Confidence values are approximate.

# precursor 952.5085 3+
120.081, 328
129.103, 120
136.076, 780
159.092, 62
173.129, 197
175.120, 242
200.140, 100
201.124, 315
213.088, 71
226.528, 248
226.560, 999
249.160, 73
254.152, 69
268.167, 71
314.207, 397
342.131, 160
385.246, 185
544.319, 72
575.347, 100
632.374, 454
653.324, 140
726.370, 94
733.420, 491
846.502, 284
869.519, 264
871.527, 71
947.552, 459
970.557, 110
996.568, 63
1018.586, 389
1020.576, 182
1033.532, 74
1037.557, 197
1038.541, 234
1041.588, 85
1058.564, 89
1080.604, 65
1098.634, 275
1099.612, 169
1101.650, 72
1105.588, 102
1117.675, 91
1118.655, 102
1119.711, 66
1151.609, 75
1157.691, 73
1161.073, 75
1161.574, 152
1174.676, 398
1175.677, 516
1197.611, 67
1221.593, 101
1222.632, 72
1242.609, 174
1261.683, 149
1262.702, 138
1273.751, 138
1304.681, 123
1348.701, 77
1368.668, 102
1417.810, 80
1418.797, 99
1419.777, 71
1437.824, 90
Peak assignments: y1+ (175.120) | y7+ (869.519) | y8+ (970.557) | y9+ (1041.588) | y10+ (1098.634) | y11+ (1261.683) | y17++ (1020.576) | b12+ (1221.593) | b13+ (1368.668) | y10-H2O+ (1080.604) | a2+ (129.103) | Imm-F (120.081) | Imm-Y (136.076)
Ranked matches:
#1 VGISVSGESLEYFIIYGATPLEILER [0.90]
Modifications: none; Calculated mass: 2854.5004 Da; Error: +1.1 ppm; Backbone bonds with an ion: 9 of 25; From protein: alpha-D-xyloside xylohydrolase (FOMPIDRAFT_41842, S8G6T4); Measured neutral mass: 2854.504 Da

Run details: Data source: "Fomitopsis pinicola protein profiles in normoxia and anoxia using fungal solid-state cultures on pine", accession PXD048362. Source species: Fomitopsis pinicola. Proteins were proteolysed with trypsin. Note that the instrument was Orbitrap Exploris 480.